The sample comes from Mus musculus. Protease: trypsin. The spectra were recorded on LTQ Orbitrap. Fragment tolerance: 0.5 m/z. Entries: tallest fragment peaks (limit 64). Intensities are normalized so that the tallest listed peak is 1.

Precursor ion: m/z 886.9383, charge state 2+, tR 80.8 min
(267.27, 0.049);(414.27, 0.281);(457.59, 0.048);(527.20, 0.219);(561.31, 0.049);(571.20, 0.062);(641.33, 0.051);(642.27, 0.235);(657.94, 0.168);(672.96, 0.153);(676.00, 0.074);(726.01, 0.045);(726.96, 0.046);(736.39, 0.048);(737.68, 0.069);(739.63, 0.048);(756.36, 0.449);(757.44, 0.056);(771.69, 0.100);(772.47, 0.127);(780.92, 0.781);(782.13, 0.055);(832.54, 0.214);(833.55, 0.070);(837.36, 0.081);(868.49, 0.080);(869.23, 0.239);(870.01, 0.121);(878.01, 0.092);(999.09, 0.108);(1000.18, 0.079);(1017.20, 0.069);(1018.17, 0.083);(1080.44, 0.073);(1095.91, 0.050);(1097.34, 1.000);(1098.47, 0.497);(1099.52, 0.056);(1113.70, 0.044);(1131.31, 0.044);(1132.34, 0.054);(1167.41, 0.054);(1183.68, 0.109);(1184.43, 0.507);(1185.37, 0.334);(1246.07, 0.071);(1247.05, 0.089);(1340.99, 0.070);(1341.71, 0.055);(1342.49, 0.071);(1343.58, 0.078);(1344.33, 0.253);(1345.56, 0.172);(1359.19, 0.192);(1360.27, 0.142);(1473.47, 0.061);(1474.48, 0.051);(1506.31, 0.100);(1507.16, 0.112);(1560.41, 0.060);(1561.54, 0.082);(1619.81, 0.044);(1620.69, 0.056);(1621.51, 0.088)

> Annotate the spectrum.
267.27  y2
414.27  y3
527.20  y4
561.31  a5
571.20  b5-H2O
642.27  y5
657.94  b6-H2O
672.96  y11++
676.00  b6
756.36  y6
757.44  y6 isotope
771.69  y13-H2O++
780.92  y13++
837.36  y14++
869.23  y7-H2O or b8-NH3
878.01  p-H2O++
1017.20  b9
1080.44  y9-NH3
1097.34  y9
1098.47  y9 isotope
1131.31  b10
1167.41  y10-NH3
1184.43  y10
1185.37  y10 isotope
1342.49  b12-NH3
1344.33  y11
1473.47  y12
1474.48  y12 isotope
1506.31  b13
1507.16  b13 isotope
1560.41  y13
1620.69  b14

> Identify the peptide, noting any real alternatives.
- VLSEC[+57.0215]SPLMNDIFNK[+6.0201] (99%)

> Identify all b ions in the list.
b6, b9, b10, b13 and b14.